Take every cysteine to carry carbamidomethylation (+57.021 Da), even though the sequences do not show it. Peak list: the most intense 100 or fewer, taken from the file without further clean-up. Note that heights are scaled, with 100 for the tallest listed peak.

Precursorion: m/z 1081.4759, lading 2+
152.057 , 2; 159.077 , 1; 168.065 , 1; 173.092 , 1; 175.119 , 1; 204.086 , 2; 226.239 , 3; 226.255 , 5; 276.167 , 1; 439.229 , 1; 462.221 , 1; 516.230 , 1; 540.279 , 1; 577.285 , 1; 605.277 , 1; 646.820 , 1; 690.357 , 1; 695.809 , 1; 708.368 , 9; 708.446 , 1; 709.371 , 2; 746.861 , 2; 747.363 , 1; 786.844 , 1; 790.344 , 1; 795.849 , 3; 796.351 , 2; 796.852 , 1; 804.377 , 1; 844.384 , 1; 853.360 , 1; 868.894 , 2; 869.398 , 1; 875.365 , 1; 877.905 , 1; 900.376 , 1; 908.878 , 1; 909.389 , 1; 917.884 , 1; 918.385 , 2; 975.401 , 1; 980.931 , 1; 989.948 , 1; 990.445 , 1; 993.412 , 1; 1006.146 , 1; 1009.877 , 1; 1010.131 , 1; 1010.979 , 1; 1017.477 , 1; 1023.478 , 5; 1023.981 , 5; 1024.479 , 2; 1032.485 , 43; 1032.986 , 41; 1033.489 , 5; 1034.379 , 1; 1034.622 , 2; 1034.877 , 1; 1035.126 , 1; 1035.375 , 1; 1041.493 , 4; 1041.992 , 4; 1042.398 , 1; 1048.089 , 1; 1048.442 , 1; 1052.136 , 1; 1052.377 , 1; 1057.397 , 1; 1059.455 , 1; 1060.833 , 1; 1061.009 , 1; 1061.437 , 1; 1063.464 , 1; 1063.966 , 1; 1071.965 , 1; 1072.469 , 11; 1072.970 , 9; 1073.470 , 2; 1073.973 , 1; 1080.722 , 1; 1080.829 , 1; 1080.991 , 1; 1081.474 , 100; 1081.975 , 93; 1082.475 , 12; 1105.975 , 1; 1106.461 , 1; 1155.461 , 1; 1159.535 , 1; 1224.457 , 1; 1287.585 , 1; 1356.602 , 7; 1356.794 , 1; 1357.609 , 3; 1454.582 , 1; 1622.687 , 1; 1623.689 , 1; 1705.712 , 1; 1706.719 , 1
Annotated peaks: y1 +R 175.119; y2 +T 276.167; y3 +Y 439.229; y4 +T 540.279; y6 +PA 708.368; y7 +S[+79.9663] 875.365; y12^2 695.809; y14^2 +AE 795.849; y15 +D 1705.712; y15^2 853.360; y16^2 +E 917.884; y17^2 +D 975.401; b11 1159.535; b12 +Q 1287.585; b13 +S[+79.9663] 1454.582; b15 +PA 1622.687; y6-18 690.357; y12-98^2 646.820; y14-98^2 746.861; y14-18^2 786.844; y15-98^2 804.377; y16-98^2 868.894; y16-18^2 908.878; b13-98 1356.602; p-98^2 1032.485; p-18^2 1072.469; p^2 1081.474; int AT 173.092; y6 isotope 709.371; y14-98^2 isotope 747.363; y14^2 isotope 796.351; y14^2 2nd isotope 796.852; y16-98^2 isotope 869.398; y16^2 isotope 918.385; p-98^2 isotope 1032.986; p-98^2 2nd isotope 1033.489; p-18^2 isotope 1072.970; p-18^2 2nd isotope 1073.470; p-18^2 3rd isotope 1073.973; p^2 isotope 1081.975; p^2 2nd isotope 1082.475; b13-98 isotope 1357.609; b15 isotope 1623.689; y15 isotope 1706.719
Likeliest peptide: LVDEDAESSGRQS[+79.9663]PATYTR (secure)
Molecular formula: C85H137N26O38P
Calculated mass: 2160.9325 Da
Matched intensity: 86%
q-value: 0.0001

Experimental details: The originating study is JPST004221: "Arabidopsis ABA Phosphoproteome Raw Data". The sample originates from Arabidopsis thaliana. Sample details: strain: Col-0; genotype: wild type; material: root; treatment: abscisic acid (ABA); dose: 50 µM; time: 0 min; extract: phosphopeptide enrichment (HAMMOC). Peptides were generated by digestion with trypsin. The instrument was Q Exactive, and the fragmentation method was HCD.